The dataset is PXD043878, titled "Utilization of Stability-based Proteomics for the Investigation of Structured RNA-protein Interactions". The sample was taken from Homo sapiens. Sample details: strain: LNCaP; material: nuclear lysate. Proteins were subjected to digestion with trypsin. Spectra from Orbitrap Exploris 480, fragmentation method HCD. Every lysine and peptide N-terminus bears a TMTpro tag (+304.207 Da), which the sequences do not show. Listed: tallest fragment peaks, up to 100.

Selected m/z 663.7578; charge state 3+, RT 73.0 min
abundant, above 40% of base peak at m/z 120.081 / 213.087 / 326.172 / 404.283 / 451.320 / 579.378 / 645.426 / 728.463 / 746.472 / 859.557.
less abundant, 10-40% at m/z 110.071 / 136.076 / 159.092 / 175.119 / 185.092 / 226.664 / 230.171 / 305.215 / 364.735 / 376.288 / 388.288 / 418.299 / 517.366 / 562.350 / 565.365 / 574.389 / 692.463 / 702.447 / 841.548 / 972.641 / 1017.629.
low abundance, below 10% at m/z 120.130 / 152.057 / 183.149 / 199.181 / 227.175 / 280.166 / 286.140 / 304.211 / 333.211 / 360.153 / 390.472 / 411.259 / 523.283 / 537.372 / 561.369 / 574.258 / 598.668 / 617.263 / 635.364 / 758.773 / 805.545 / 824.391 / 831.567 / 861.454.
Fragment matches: 451.32 -> y1; 579.38 -> y2; 692.46 -> y3; 805.55 -> y4; 1017.63 -> y6; 404.28 -> b1; 517.37 -> b2; 574.39 -> b3; 645.43 -> b4; 746.47 -> b5; 859.56 -> b6; 972.64 -> b7; 561.37 -> y2-H2O; 562.35 -> y2-NH3; 728.46 -> b5-H2O; 841.55 -> b6-H2O; 376.29 -> a1; 831.57 -> a6; 185.09 -> PD-CO internal; 199.18 -> LL-CO internal; 213.09 -> PD internal; 227.18 -> LL internal; 326.17 -> LPD internal; 305.22 -> tag ion
Peptide: VLGATLLPDLIQK - 0.99
Calculated monoisotopic mass: 1988.2531 Da
Precursor mass error: -0.8 ppm
Protein: Puromycin-sensitive aminopeptidase (NPEPPS, P55786)
Order taken from the database: P8-D9